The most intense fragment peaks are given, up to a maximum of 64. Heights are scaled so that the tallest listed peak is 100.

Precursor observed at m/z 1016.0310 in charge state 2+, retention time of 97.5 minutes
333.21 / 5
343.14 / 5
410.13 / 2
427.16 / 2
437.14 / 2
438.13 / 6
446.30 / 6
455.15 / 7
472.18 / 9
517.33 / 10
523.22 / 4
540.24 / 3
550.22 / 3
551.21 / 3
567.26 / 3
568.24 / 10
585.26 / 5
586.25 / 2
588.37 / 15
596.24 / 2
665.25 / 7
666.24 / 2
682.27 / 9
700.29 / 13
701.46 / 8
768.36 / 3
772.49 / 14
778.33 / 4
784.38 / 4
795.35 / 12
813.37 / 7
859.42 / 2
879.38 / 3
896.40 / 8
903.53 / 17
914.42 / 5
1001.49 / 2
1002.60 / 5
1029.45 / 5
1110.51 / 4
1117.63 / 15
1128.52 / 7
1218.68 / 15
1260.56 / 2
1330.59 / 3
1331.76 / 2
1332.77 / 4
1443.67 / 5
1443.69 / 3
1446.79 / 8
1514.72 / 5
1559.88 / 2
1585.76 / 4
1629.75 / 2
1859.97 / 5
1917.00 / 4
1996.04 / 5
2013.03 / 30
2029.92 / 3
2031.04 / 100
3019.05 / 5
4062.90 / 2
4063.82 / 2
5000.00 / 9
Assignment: NGNGELDITDVMALAAIVSK (0.50); alternatively NGNGELDLTDVMALAAIVSK (0.50)
I/L variants: identical fragment masses.
Peak labels (best match):
333.21,y3
343.14,b4
446.30,y4
455.15,b5-NH3
472.18,b5
517.33,y5
567.26,b6-H2O
568.24,b6-NH3
585.26,b6
588.37,y6
700.29,b7
701.46,y7
772.49,y8
795.35,b8-H2O
813.37,b8
896.40,b9-H2O
903.53,y9
914.42,b9
1002.60,y10
1029.45,b10
1110.51,b11-H2O
1117.63,y11
1128.52,b11
1218.68,y12
1330.59,b13
1331.76,y13
1443.67,b14
1446.79,y14
1514.72,b15
1559.88,y15
1585.76,b16
1859.97,y18
1917.00,y19
2031.04,parent

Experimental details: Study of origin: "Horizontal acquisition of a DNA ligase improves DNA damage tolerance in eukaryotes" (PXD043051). Species: Adineta vaga. The sample: material: whole animal soluble protein extract. Digestion protease: trypsin. The instrument used was timsTOF Pro.